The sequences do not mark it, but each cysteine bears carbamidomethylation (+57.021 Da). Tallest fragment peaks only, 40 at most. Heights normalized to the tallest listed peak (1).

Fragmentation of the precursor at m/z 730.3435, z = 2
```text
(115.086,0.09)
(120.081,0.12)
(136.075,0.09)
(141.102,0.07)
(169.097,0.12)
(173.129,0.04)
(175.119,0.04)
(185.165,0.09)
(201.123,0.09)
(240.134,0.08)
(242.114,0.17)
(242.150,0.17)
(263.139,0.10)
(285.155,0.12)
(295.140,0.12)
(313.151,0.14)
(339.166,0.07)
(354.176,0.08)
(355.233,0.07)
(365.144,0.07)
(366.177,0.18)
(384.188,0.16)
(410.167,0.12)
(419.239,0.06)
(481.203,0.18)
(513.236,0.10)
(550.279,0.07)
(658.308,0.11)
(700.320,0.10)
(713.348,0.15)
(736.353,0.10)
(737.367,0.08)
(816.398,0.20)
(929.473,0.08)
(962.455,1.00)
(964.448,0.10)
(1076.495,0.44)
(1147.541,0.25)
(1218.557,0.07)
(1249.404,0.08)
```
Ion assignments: y2 +PF = 263.14, y3 +R = 419.24, y4 +M = 550.28, y5 +W = 736.35, y7 +PE = 962.46, y8 +N = 1076.50, y9 +A = 1147.54, y10 +A = 1218.56, y11++ +P = 658.31, b3 +SGP = 242.11, b4 +A = 313.15, b5 +A = 384.19, b4-H2O = 295.14, b5-H2O = 366.18, b6-NH3 = 481.20, a4 = 285.16, int PA-CO = 141.10, int PA = 169.10, int PAA = 240.13, int PAAN = 354.18, int PEWMR = 700.32, immonium F = 120.08
Call: SGPAANPEWMRPF
Confidence: 0.99
Next best: none close
Mods: none
Monoisotopic mass: 1458.6714 Da
Protein's organism: Homo sapiens
Neutral mass: 1458.672 Da
Residues whose order the peaks leave open: S1-G2, P7-E8, P12-F13

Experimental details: The sample was obtained from Homo sapiens. Experimental condition: method: Q Exactive, LC-MS/MS. Fragmentation | HCD.